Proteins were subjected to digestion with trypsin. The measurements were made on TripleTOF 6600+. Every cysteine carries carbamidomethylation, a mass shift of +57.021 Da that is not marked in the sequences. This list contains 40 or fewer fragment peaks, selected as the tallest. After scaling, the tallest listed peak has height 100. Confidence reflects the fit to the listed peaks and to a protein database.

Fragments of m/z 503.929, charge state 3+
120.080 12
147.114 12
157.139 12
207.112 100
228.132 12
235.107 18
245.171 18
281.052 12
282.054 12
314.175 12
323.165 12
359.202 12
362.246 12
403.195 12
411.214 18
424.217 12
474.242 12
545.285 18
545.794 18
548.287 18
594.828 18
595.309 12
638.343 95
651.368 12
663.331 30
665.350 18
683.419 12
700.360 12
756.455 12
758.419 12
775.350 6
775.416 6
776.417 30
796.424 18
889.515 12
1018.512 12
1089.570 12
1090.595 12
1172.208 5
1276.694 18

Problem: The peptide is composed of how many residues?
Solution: A total of 14 residues.

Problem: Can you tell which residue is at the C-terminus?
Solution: The residue is lysine (K).

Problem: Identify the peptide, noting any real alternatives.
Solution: SFSVAELIGDEKSK
Confidence in the match: high, 99%

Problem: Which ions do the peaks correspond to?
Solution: 120.080 F immonium; 147.114 y1; 207.112 a2; 235.107 b2; 323.165 y6-H2O^2+; 362.246 y3; 403.195 b4-H2O; 474.242 b5-H2O; 545.285 y10^2+; 594.828 y11^2+; 638.343 y12^2+; 663.331 y6; 758.419 y7-H2O; 776.417 y7; 889.515 y8; 1089.570 y10

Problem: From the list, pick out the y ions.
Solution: y1, y3, y6, y7, y8, y10, y11 and y12.

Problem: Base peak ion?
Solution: That peak, m/z 207.112, is a2: the first 2 residues (SF), charge 1+, minus CO.